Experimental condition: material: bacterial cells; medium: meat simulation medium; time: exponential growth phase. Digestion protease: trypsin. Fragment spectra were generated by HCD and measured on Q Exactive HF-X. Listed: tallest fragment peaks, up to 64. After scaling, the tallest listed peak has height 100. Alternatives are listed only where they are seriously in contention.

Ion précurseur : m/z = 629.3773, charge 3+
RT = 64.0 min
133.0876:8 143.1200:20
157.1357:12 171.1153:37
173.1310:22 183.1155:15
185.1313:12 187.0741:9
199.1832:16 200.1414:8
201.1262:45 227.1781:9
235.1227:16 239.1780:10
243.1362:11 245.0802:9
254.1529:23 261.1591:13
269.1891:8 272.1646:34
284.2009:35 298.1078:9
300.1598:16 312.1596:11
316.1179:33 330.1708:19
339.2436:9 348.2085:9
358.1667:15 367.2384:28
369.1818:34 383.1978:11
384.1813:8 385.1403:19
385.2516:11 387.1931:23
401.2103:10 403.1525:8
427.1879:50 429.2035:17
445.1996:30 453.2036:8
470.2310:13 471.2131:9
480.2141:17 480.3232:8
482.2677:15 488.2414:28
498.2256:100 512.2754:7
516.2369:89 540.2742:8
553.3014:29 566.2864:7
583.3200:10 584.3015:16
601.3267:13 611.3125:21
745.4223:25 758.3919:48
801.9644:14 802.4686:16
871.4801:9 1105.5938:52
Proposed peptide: VAILGLTIPHIPVWDGGK, 90%
Modifications: none | Molecular formula: C90H144N22O22 | Calculated monoisotopic mass: 1885.0826 Da | Precursor mass error: +14.6 ppm | Bonds covered: 7 of 17 | Observed mass: 1885.110 Da | Stretches of unproven order: V1-A2, G5-I8, P9-H10, P12-D15, G16-K18
Annotation: 143.1200: a(2), 171.1153: b(2), 254.1529: int(GLT-H2O), 261.1591: y(3), 272.1646: int(GLT), 284.2009: b(3), 348.2085: int(IPH), 385.2516: int(LGLT), 553.3014: y(10)++, 601.3267: y(11)-NH3++, 745.4223: y(14)++, 758.3919: y(7), 801.9644: y(15)++, 802.4686: y(15)++ M+1, 871.4801: y(8), 1105.5938: y(10)